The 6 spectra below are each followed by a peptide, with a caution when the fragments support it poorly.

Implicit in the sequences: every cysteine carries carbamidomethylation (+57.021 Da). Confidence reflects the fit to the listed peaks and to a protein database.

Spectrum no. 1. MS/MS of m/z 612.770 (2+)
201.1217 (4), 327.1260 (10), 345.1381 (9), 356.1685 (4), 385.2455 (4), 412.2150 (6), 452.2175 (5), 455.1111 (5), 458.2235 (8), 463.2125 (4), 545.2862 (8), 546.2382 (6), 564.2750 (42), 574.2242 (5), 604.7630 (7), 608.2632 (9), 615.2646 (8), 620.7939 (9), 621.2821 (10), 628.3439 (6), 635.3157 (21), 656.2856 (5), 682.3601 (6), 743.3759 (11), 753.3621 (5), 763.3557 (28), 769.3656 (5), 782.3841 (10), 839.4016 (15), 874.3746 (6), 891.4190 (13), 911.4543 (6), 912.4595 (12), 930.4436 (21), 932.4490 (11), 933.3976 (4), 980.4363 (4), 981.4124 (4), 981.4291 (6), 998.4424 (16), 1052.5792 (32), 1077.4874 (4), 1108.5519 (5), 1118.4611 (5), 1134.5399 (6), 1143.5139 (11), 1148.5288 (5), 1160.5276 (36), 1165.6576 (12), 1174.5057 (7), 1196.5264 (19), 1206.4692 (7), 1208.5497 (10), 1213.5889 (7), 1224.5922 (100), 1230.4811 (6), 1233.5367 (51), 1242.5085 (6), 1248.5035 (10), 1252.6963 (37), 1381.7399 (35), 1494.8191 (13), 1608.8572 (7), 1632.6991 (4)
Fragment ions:
545.2862 → y4
763.3557 → y6
874.3746 → y7-17
891.4190 → y7
1077.4874 → y8
ID: M(ox)WQSMCPLR [90%]
Calculated mass: 1223.5250 Da | Explained intensity: 7% | Backbone bonds with an ion: 4 of 8 | Taxon: Mus musculus

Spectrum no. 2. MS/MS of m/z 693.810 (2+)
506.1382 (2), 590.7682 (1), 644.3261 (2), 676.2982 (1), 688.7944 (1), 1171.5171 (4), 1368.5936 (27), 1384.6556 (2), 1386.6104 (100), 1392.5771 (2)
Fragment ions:
644.3261 → y6
1171.5171 → y11
1386.6104 → precursor
ID: QSHSESSPDGEVK [60%]

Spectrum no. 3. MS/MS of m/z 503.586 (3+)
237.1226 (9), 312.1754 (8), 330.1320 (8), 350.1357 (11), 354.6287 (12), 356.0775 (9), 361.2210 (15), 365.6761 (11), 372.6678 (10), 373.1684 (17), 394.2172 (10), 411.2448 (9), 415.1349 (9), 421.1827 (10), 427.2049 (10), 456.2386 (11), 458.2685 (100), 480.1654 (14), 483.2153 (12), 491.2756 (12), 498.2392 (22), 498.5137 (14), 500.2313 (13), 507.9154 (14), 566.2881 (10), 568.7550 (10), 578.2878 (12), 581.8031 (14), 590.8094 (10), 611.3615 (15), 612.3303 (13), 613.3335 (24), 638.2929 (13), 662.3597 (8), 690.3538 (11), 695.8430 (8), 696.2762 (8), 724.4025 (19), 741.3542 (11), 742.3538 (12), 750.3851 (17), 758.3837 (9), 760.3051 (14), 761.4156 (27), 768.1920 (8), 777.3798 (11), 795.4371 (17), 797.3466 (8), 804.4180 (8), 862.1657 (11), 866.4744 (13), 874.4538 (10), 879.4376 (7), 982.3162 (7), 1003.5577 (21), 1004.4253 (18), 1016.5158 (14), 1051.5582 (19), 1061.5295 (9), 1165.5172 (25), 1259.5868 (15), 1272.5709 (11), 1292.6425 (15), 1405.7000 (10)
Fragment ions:
312.1754 → y2
427.2049 → y3
498.2392 → y4
581.8031 → y11-18^2
590.8094 → y11^2
690.3538 → y13^2
724.4025 → y6
795.4371 → y7
866.4744 → y8
1051.5582 → y10
ID: EAQEANAAILADHR [99%]
Calculated mass: 1507.7379 Da | Explained intensity: 16% | Backbone bonds with an ion: 9 of 13 | Taxon: Mus musculus

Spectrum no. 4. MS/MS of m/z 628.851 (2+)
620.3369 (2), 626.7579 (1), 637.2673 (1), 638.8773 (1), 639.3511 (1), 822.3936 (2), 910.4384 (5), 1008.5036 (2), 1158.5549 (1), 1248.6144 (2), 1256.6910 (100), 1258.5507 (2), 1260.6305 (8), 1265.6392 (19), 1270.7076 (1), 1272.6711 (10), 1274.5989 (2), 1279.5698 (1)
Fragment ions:
620.3369 → precursor-17^2
1256.6910 → precursor
ID: RIVELEVENR [60%]

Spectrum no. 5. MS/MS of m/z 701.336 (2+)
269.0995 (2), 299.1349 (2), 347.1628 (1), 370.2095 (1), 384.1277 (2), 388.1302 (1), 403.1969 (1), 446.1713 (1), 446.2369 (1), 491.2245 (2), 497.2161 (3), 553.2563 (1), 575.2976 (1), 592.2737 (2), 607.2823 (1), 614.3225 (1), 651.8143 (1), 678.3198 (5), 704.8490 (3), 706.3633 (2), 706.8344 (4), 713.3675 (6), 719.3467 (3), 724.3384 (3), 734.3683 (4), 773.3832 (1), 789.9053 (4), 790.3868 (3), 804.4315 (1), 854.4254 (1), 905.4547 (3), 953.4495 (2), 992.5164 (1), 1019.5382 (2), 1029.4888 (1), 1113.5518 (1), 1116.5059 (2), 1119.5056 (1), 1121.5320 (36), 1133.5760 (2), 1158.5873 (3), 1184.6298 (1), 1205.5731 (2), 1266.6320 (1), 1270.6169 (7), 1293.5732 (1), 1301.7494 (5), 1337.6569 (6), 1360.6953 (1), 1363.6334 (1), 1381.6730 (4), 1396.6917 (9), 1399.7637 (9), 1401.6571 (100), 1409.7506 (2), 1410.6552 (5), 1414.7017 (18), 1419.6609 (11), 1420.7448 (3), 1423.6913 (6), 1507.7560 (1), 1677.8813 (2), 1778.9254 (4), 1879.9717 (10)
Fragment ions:
384.1277 → b3
497.2161 → b4
607.2823 → y5
614.3225 → y6-64
678.3198 → y6
724.3384 → b6
773.3832 → y7-18
905.4547 → y8
1133.5760 → y10
1270.6169 → y11
1401.6571 → precursor
ID: MHDLNIAM(ox)DGLR [80%]; MHDLNLAM(ox)DGLR [10%]

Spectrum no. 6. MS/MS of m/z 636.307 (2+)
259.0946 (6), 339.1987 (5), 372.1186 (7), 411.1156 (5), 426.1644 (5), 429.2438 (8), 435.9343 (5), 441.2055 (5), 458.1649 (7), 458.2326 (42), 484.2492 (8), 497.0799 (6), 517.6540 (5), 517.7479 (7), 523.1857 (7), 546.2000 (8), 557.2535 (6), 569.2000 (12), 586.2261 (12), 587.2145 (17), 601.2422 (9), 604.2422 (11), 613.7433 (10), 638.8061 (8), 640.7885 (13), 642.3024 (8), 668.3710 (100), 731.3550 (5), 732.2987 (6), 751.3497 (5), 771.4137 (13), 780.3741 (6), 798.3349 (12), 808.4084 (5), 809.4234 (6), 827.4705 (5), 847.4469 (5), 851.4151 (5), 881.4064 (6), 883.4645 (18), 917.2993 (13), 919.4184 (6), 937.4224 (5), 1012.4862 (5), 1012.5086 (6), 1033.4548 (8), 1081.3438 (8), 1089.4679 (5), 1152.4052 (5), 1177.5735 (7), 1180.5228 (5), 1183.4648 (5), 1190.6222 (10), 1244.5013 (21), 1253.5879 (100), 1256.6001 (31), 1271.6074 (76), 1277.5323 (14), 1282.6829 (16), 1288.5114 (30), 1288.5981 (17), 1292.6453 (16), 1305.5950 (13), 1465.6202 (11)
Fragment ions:
372.1186 → b3-17
441.2055 → y4-17
458.1649 → b4-18
458.2326 → y4
586.2261 → b5-18
587.2145 → b5-17
604.2422 → b5
668.3710 → y6
883.4645 → y8
1012.5086 → y9
1271.6074 → precursor
ID: QMESQPLPGER [90%]
Calculated mass: 1270.5976 Da | Explained intensity: 35% | Backbone bonds with an ion: 4 of 10 | Taxon: Mus musculus

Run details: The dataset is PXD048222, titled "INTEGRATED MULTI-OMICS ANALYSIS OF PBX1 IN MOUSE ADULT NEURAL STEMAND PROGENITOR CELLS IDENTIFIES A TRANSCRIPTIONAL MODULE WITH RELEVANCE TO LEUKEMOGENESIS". organism=Mus musculus. The study examines how the transcription factor PBX1 acts in adult mouse neurogenesis, combining ChIP-seq, ATAC-seq, RNA-seq and spatial transcriptomics. Mass spectrometry was used to validate predicted PBX1 interaction partners, such as the class I bHLH proteins TCF3, TCF4 and TCF12, in adult neural stem and progenitor cells. Digestion of the proteins employed trypsin. Spectrometer: timsTOF Pro 2. Fragment peaks have been charge-reduced to 1+ wherever their charge could be determined.